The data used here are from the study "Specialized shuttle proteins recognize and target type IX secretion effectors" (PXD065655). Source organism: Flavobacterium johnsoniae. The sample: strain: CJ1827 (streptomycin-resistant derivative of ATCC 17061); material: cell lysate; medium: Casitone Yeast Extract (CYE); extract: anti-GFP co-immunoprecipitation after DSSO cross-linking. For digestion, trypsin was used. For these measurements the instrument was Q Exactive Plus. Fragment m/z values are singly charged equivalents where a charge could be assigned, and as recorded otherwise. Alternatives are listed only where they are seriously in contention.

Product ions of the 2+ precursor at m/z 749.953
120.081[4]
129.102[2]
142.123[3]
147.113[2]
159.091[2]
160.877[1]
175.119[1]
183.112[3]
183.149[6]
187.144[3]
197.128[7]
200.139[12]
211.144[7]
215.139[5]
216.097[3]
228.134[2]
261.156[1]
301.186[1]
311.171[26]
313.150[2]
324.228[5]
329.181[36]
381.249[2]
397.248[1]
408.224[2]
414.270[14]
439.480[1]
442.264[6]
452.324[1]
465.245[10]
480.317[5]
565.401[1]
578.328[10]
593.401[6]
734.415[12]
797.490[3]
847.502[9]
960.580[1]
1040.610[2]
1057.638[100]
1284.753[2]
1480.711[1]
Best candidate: LTNIPIIGVIGFNK, near certain
Molecular formula: C71H119N17O18
Intensity explained: 94%
Protein match: non-specific protein-tyrosine kinase (wzc, A5FN22)
Position in protein: 549-562
Protein's organism: Flavobacterium johnsoniae
Precursor neutral mass: 1497.891 Da
Residues the ladder does not order: L1-T2, G8-V9
Fragment ions: 120.081 [Imm-F] | 129.102 [y1-H2O] | 147.113 [y1] | 183.149 [int. IP-CO] | 187.144 [a2] | 197.128 [b2-H2O] | 200.139 [int. NI-CO] | 211.144 [int. IP] | 215.139 [b2] | 216.097 [int. TN] | 228.134 [int. NI] | 261.156 [y2] | 301.186 [a3] | 311.171 [b3-H2O] | 324.228 [int. IPI] | 329.181 [b3] | 381.249 [int. PIIG] | 408.224 [y3] | 414.270 [a4] | 442.264 [b4] | 465.245 [y4] | 480.317 [int. PIIGV] | 578.328 [y5] | 593.401 [int. PIIGVI] | 734.415 [y7] | 847.502 [y8] | 960.580 [y9] | 1040.610 [y10-NH3] | 1057.638 [y10] | 1284.753 [y12]